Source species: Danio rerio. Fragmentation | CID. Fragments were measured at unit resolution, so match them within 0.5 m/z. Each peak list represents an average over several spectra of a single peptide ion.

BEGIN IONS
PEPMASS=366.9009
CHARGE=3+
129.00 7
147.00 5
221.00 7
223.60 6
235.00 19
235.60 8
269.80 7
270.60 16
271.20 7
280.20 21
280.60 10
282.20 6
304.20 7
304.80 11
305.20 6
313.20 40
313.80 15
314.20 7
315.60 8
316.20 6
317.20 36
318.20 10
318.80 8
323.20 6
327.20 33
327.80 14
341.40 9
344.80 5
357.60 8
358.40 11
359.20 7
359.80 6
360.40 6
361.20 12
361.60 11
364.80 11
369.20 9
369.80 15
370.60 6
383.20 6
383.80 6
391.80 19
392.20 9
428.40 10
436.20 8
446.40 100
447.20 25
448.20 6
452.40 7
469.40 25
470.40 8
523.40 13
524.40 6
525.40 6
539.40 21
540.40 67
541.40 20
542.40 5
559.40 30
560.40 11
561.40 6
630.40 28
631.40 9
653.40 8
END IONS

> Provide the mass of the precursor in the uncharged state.
1097.681 Da, where the mass equals 3 times (m/z − 1.00728).

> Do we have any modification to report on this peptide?
Modifications to report: none.

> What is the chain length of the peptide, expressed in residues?
Its length is 10 residues.

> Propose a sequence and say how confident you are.
- KVLQALEGLK, almost certain

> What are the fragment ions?
ion	m/z
y5++	280.20
a3+	313.20
y3+	317.20
b6++	327.20
b3+	341.40
precursor-H2O+++	361.20
b7++	391.80
y4+	446.40
y4+ isotope	447.20
b4+	469.40
b4+ isotope	470.40
b5+	540.40
b5+ isotope	541.40
y5+	559.40
y5+ isotope	560.40
y6+	630.40
y6+ isotope	631.40
b6+	653.40

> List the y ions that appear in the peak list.
y3, y4, y5 and y6.

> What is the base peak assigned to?
The peak at m/z 446.40 is the ion y4+, which here means the last 4 residues (EGLK), charge 1+.

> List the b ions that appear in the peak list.
b3, b4, b5, b6 and b7.